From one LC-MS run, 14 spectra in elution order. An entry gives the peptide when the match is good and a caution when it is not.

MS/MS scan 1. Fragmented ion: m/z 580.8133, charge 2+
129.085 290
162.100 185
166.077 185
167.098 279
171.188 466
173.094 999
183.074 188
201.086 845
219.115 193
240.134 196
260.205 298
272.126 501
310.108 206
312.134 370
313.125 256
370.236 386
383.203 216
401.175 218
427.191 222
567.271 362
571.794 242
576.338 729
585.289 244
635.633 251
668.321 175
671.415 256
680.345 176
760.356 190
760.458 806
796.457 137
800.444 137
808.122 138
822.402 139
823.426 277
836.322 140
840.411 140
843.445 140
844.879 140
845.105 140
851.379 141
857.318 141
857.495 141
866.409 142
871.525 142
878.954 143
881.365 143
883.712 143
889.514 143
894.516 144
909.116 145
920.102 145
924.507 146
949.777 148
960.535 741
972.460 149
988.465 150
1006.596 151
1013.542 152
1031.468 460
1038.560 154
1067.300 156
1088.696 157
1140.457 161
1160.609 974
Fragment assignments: {"a2": 173.094, "b2-H2O": 183.074, "b2": 201.086, "b3": 272.126, "b6-H2O": 567.271, "y5": 576.338, "b6": 585.289, "b7-H2O": 668.321, "y6-H2O": 671.415, "y7": 760.458, "y8": 889.514, "y9": 960.535}
Potential peptides:
#1 AEAEAITSQKL (prob. 0.80)

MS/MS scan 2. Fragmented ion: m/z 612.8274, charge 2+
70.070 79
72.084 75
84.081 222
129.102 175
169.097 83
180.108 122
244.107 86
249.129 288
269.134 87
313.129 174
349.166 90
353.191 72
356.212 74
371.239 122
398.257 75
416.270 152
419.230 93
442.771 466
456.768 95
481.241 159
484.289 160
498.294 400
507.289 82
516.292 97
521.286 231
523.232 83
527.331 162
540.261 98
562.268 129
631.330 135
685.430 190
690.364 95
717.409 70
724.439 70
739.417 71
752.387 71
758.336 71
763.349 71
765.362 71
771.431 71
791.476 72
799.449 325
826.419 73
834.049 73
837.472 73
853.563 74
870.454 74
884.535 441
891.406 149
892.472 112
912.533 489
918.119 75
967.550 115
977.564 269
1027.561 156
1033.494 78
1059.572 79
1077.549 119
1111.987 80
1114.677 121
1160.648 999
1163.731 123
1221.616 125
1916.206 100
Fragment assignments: {"imm(K-NH3)": 84.081, "a3": 371.239, "y4-CH4SO": 419.230, "b9²⁺": 456.768, "b10-H2O²⁺": 521.286, "b4": 527.331, "b8": 799.449, "y8": 826.419, "a9": 884.535, "b9": 912.533, "b10": 1059.572}
Potential peptides:
#1 RELKSAGGLM[Oxidation]F (prob. 0.99)
Formula: C53H89N15O16S
Matched intensity: 24%
Protein: Dimethyladenosine transferase (DIMT1, Q9UNQ2)
Stretches of unproven order: R1-L3, S5-G8

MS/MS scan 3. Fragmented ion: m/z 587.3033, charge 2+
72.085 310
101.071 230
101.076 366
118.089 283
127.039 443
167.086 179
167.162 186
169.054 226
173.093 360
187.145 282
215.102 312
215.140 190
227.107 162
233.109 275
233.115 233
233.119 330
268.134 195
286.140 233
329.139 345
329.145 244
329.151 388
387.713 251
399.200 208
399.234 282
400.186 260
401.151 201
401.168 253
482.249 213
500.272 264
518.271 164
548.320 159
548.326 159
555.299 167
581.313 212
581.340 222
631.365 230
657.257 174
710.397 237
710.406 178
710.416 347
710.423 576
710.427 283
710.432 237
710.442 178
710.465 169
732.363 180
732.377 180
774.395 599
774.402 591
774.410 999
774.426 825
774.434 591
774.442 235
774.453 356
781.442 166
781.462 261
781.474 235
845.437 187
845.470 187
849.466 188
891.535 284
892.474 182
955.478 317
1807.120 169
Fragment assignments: {"imm(Q)": 101.071, "a2": 173.093, "b3": 329.145, "y6²⁺": 387.713, "b4": 400.186, "y4": 548.320, "parent-CH4SO²⁺": 555.299, "y6-CH4SO": 710.416, "y6": 774.410, "y7-CH4SO": 781.462, "y7": 845.470}
Potential peptides:
#1 AEQAPELM[Oxidation]RL (prob. 0.80)

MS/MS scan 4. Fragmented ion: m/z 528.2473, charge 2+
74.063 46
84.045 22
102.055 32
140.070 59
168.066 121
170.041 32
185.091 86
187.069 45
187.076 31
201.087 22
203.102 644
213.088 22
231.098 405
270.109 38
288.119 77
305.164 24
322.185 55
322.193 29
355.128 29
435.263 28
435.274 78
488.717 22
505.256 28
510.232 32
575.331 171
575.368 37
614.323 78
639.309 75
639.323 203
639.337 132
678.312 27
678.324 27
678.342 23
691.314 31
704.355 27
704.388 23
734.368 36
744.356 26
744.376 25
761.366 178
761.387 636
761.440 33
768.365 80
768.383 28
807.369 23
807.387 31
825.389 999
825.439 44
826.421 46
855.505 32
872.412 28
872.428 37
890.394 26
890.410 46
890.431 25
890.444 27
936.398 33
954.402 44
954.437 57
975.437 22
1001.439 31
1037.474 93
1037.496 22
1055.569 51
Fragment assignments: {"imm(E-H2O)": 84.045, "imm(E)": 102.055, "a2": 203.102, "b2-H2O": 213.088, "b2": 231.098, "b3-H2O": 270.109, "b3": 288.119, "y2-NH3": 305.164, "y2": 322.185, "y3": 435.274, "y5-CH4SO": 575.331, "y5": 639.323, "y6": 768.365, "y7-H2O": 807.387, "y7": 825.389, "b8": 890.410, "y8-CH4SO": 890.431, "y8": 954.437}
Potential peptides:
#1 TEGEGM[Oxidation]LRF (prob. 0.99)
Formula: C44H70N12O16S
Matched intensity: 54%
Protein: Peroxisomal acyl-coenzyme A oxidase 3 (ACOX3, O15254)
Stretches of unproven order: G5-M6

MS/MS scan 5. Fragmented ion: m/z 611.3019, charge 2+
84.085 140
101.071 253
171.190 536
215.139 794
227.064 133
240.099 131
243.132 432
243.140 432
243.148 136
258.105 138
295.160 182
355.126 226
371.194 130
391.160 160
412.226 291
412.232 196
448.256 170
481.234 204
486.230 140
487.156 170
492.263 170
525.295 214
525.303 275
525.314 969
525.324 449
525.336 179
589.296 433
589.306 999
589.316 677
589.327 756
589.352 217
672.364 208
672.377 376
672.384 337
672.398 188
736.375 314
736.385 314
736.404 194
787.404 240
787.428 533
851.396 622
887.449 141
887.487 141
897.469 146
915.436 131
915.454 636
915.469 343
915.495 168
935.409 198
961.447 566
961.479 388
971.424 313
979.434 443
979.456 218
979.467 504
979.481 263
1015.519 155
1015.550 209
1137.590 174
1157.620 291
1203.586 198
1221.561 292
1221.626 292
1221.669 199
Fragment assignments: {"imm(Q)": 101.071, "a2": 215.139, "b2": 243.132, "y5²⁺": 295.160, "b3": 371.194, "int(QDF)": 391.160, "y8-H2O²⁺": 481.234, "y4": 492.263, "y5-CH4SO": 525.314, "y5": 589.316, "y6-CH4SO": 672.384, "y6": 736.385, "y7": 851.396, "y8-CH4SO": 915.469, "y8-H2O": 961.447, "y8": 979.467}
Potential peptides:
#1 LEQDFPGM[Oxidation]RI (prob. 0.50)
#2 IEQDFPGM[Oxidation]RI (prob. 0.50)
The sequence fits with Ile and with Leu.

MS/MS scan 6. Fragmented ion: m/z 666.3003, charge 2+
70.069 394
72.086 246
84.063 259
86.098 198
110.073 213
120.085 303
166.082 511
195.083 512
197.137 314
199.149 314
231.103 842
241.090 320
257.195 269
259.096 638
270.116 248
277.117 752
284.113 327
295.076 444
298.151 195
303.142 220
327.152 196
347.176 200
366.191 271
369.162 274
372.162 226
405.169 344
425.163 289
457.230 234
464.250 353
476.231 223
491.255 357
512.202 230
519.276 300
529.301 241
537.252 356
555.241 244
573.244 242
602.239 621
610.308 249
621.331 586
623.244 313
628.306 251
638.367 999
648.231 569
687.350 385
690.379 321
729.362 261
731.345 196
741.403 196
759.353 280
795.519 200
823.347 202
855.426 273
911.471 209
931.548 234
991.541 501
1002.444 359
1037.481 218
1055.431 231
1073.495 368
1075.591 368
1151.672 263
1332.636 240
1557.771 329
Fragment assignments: {"imm(L/I)": 86.098, "imm(H)": 110.073, "b2": 259.096, "y2-H2O": 277.117, "y4": 491.255, "y9²⁺": 537.252, "y5-H2O": 610.308, "y5": 628.306, "y6": 741.403, "b7-H2O": 823.347, "y7": 855.426, "b9": 1037.481, "y9": 1073.495}
Potential peptides:
#1 EEAM[Oxidation]NLHPVEF (prob. 0.99)
Formula: C58H86N14O20S
Matched intensity: 20%
Protein: Protein adenylyltransferase FICD (FICD, Q9BVA6)
Stretches of unproven order: A3-M4, P8-V9, E10-F11

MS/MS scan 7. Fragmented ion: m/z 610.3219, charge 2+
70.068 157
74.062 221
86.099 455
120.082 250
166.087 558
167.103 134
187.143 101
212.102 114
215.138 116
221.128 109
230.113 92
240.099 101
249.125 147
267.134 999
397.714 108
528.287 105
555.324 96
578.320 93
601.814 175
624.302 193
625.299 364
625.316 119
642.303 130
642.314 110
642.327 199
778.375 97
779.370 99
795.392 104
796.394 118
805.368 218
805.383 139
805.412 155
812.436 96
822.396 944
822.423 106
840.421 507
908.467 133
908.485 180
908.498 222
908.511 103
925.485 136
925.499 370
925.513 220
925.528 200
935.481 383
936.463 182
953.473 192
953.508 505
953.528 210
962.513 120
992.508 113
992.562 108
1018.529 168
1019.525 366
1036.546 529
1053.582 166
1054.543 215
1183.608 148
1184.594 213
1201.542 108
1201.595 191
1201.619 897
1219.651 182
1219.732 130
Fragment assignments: {"imm(L/I)": 86.099, "imm(F)": 120.082, "y1": 166.087, "int(TL-CO)": 187.143, "int(TL)": 215.138, "a2": 230.113, "b2-H2O": 240.099, "y2-H2O": 249.125, "y2": 267.134, "y5": 578.320, "parent-NH3²⁺": 601.814, "b5-H2O": 624.302, "b5-NH3": 625.299, "b5": 642.327, "b7-H2O": 822.423, "b7": 840.421, "a8": 925.513, "b8": 953.508, "b9-H2O": 1036.546, "b9": 1054.543}
Potential peptides:
#1 QELRDPTLTF (prob. 0.99)
Formula: C54H86N14O18
Matched intensity: 41%
Protein: Mitogen-activated protein kinase kinase kinase kinase 1 (MAP4K1, Q92918)
Stretches of unproven order: Q1-D5, P6-T7

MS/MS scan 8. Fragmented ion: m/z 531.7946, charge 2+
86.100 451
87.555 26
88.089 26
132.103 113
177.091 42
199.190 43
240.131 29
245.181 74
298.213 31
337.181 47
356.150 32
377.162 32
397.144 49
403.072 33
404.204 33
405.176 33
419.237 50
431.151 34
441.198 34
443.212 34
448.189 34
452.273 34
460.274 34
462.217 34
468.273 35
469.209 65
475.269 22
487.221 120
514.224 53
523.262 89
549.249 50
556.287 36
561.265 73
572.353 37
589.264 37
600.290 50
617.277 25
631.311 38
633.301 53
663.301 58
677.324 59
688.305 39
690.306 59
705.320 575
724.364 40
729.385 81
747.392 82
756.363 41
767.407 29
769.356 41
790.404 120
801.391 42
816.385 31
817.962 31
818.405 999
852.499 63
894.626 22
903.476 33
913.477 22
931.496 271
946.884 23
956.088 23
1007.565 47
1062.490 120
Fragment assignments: {"imm(L/I)": 86.100, "y1": 132.103, "b2-H2O": 240.131, "int(ALI)": 298.213, "int(NDFA)": 448.189, "b4-H2O": 469.209, "b4": 487.221, "b6-NH3": 688.305, "b6": 705.320, "b7-NH3": 801.391, "b7": 818.405, "b8-H2O": 913.477, "b8": 931.496}
Potential peptides:
#1 KENDFALII (prob. 0.95)
Formula: C49H79N11O15
Matched intensity: 55%
Protein: Phospholipid-transporting ATPase IA (ATP8A1, Q9Y2Q0)
Stretches of unproven order: K1-D4, F5-A6

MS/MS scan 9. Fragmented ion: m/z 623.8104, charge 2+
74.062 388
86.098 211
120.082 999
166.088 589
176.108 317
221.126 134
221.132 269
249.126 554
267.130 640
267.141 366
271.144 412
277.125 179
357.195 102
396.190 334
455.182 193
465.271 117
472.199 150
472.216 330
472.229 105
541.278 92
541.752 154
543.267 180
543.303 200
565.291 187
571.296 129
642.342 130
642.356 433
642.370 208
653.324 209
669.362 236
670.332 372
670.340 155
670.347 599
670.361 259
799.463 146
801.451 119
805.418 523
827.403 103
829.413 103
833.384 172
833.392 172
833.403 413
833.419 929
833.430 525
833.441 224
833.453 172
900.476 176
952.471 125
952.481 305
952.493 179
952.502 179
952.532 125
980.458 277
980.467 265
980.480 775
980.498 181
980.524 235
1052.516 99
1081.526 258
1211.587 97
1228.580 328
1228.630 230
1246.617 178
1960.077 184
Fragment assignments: {"imm(F)": 120.082, "y1": 166.088, "y2-H2O": 249.126, "y2": 267.130, "b3": 357.195, "y3-H2O": 396.190, "b4-NH3": 455.182, "b4": 472.216, "b9²⁺": 541.278, "a6": 642.356, "b6-NH3": 653.324, "b6": 670.347, "a7": 805.418, "b7": 833.419, "a8": 952.493, "b8": 980.480, "b9": 1081.526, "parent": 1246.617}
Potential peptides:
#1 AERDVVYFTF (prob. 0.99)
Formula: C59H83N13O17
Matched intensity: 45%
Protein: Poly(ADP-ribose) glycohydrolase (PARG, Q86W56)
Stretches of unproven order: A1-R3

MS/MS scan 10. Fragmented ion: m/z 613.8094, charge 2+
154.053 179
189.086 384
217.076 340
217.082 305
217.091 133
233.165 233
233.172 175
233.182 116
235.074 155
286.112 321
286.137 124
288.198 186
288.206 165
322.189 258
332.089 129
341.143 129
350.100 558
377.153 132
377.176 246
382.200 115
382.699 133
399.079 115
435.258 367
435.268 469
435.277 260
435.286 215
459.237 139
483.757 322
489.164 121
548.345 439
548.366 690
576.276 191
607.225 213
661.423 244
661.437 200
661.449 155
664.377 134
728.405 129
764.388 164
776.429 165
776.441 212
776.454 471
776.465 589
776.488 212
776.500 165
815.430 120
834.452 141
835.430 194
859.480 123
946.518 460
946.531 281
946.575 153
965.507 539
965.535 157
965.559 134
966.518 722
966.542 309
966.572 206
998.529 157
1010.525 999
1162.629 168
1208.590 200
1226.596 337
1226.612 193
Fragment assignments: {"a2": 189.086, "b2": 217.082, "y2": 288.206, "int(SM[Oxidation]D-H2O)": 332.089, "int(SM[Oxidation]D)": 350.100, "y3": 435.268, "y4": 548.345, "y5": 661.437, "y6": 776.465, "y8-CH4SO": 946.531, "y8": 1010.525, "parent": 1226.596}
Potential peptides:
#1 SESM[Oxidation]DILFRI (prob. 0.99)
Formula: C53H87N13O18S
Matched intensity: 29%
Protein: Ufm1-specific protease 2 (UFSP2, Q9NUQ7)
Stretches of unproven order: S1-E2, S3-M4, R9-I10

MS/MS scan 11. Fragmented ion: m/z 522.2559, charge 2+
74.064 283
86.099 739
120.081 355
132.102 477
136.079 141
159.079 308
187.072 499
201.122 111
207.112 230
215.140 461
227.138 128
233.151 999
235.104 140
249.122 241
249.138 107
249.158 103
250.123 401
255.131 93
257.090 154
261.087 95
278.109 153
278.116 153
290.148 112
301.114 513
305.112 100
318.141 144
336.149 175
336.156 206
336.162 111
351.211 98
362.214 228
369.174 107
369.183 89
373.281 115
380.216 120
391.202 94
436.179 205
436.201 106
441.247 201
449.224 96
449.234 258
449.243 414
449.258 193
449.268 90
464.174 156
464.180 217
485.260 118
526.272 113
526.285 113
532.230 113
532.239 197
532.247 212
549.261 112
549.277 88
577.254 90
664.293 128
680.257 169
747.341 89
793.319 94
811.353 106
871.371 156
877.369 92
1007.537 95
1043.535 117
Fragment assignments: {"imm(L/I)": 86.099, "imm(F)": 120.081, "y1": 132.102, "a2": 159.079, "b2": 187.072, "int(LS)": 201.122, "y2-H2O": 215.140, "y2": 233.151, "int(FT)": 249.122, "b3": 301.114, "int(SFT)": 336.156, "y3-H2O": 362.214, "y3": 380.216, "a4": 436.179, "y4-H2O": 449.243, "b4": 464.180, "b5": 577.254, "b6": 664.293, "b7": 811.353}
Potential peptides:
#1 GENYLSFTL (prob. 0.99)
Formula: C48H70N10O16
Matched intensity: 50%
Protein: Sortilin-related receptor (SORL1, Q92673)
Stretches of unproven order: G1-E2

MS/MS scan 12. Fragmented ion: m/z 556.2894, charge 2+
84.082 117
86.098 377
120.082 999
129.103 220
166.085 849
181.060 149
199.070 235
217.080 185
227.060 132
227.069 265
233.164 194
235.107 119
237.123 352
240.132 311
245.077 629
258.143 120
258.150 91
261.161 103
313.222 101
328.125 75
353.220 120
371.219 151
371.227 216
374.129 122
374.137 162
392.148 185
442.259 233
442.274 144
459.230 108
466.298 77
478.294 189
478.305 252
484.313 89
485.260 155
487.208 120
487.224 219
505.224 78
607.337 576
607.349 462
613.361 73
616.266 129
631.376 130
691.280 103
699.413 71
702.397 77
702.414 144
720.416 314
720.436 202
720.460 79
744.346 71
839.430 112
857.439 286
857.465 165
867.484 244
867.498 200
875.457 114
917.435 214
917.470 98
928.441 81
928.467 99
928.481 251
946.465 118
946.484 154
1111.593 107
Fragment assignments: {"imm(K-NH3)": 84.082, "imm(L/I)": 86.098, "imm(F)": 120.082, "y1": 166.085, "a2": 217.080, "b2-H2O": 227.069, "int(FL-CO)": 233.164, "y2": 237.123, "b2": 245.077, "int(EK)": 258.143, "int(FL)": 261.161, "int(KLA)": 313.222, "int(LEK-H2O)": 353.220, "int(LEK)": 371.227, "b3-H2O": 374.137, "b3": 392.148, "y4": 478.305, "int(LEKL)": 484.313, "b4-H2O": 487.224, "b4": 505.224, "y5": 607.349, "b5-H2O": 616.266, "y6-H2O": 702.414, "y6": 720.436, "b6-H2O": 744.346, "b7-H2O": 857.439, "y7": 867.498, "b7": 875.457, "b8-H2O": 928.481, "b8": 946.484}
Potential peptides:
#1 EDFLEKLAF (prob. 0.99)
Formula: C53H78N10O16
Matched intensity: 59%
Protein: Nucleolar GTP-binding protein 2 (GNL2, Q13823)
Stretches of unproven order: E1-D2, K6-L7

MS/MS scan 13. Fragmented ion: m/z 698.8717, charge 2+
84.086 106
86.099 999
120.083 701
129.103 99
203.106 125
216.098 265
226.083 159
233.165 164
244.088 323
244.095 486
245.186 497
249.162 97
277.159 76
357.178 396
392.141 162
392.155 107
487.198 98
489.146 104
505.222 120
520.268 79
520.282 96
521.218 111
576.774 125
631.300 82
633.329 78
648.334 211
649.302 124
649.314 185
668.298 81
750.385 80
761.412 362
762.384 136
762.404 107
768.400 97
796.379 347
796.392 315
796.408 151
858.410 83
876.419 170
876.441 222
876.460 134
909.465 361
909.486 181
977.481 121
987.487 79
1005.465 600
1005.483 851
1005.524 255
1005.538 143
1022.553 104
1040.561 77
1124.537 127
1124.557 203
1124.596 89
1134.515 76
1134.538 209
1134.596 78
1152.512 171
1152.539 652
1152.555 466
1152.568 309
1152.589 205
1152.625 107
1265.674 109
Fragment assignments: {"imm(L/I)": 86.099, "imm(F)": 120.083, "a2": 216.098, "b2-H2O": 226.083, "b2": 244.095, "y2": 245.186, "b3": 357.178, "b9²⁺": 576.774, "b5-NH3": 631.300, "b10²⁺": 633.329, "b5": 648.334, "b6": 761.412, "b7": 876.441, "b8-H2O": 987.487, "b8": 1005.483, "y8-H2O": 1022.553, "y8": 1040.561, "a9": 1124.557, "b9-H2O": 1134.538, "b9": 1152.555, "y10-NH3": 1265.674}
Potential peptides:
#1 NELKYLDEFLL (prob. 0.99)
Formula: C66H101N13O20
Matched intensity: 48%
Protein: Unconventional myosin-IXb (MYO9B, Q13459)
Stretches of unproven order: N1-E2, K4-Y5

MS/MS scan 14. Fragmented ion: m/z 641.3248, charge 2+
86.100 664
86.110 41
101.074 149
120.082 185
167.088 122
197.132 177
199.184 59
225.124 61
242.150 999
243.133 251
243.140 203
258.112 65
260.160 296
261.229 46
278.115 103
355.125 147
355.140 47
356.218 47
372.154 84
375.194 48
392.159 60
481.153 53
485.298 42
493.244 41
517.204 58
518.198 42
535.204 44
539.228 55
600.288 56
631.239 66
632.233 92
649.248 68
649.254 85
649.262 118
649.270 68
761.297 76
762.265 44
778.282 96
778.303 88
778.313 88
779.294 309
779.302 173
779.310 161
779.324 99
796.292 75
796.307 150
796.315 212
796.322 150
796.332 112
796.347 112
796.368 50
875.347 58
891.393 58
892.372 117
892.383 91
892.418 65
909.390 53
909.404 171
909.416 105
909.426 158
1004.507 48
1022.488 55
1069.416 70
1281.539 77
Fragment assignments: {"imm(F)": 120.082, "y2-H2O": 242.150, "y2-NH3": 243.133, "b2": 258.112, "y2": 260.160, "b3-NH3": 355.125, "y3-NH3": 356.218, "b3": 372.154, "int(NYN)": 392.159, "b4-H2O": 517.204, "b4-NH3": 518.198, "int(NYNF)": 539.228, "b5-H2O": 631.239, "b5-NH3": 632.233, "b5": 649.254, "b6-H2O": 778.313, "b6-NH3": 779.302, "b6": 796.322, "b7-H2O": 891.393, "b7-NH3": 892.383, "b7": 909.416, "b8": 1022.488}
Potential peptides:
#1 QENYNFLLQL (prob. 0.98)
Formula: C59H88N14O18
Matched intensity: 41%
Protein: FACT complex subunit SPT16 (SUPT16H, Q9Y5B9)
Stretches of unproven order: Q1-E2, Y4-N5, Q9-L10

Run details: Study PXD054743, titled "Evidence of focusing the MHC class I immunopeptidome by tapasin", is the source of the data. Derived from Homo sapiens. These peptides were analyzed without prior protease digestion. Instrument: TripleTOF 5600.